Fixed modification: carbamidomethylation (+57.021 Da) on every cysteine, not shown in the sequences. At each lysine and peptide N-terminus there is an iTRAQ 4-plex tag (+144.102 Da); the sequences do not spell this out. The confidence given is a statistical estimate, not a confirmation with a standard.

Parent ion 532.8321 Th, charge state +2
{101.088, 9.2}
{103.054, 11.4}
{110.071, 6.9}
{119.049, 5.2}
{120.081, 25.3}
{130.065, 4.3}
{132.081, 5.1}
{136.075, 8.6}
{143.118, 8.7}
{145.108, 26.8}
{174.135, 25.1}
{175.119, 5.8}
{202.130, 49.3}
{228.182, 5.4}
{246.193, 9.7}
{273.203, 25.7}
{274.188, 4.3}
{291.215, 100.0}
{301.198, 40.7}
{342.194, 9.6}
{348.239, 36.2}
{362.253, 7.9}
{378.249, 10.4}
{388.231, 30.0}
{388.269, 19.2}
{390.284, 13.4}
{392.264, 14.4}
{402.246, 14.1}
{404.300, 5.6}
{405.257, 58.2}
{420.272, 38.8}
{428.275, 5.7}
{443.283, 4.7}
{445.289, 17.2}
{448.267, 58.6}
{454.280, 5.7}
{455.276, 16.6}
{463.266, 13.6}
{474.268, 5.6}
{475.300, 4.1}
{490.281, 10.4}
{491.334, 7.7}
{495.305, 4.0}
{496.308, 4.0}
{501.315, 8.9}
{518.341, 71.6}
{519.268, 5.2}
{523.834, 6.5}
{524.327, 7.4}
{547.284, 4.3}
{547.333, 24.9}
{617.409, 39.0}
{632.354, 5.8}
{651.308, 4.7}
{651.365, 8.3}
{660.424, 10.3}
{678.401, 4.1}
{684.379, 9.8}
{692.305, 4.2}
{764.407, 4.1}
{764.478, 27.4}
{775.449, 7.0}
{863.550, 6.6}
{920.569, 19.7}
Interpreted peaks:
120.08	immonium F
145.11	cleaved tag
174.14	a1
202.13	b1
273.20	a2
274.19	y1-17
291.22	y1
301.20	b2
388.23	y2-17
405.26	y2
420.27	a3
448.27	b3
474.27	internal FVLN
501.32	y3-17
518.34	y3
523.83	p-18^2
524.33	p-17^2
547.33	b4
617.41	y4
660.42	b5
764.48	y5
863.55	y6
Proposed sequence: GVFVLNK (probable, 90%)
Modifications: only the fixed ones; Theoretical neutral mass: 1063.6634 Da; Bond coverage: 6 of 6; Measured neutral mass: 1063.650 Da; Stretches of unproven order: none

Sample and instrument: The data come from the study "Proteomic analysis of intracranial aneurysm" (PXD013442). The sample material stems from Homo sapiens. Sample details: material: brain vessel tissue; groups in itraq mix: control and three intracranial aneurysm subgroups (pooled). Peptides were produced with trypsin as the protease. Data were collected with HCD fragmentation on LTQ Orbitrap.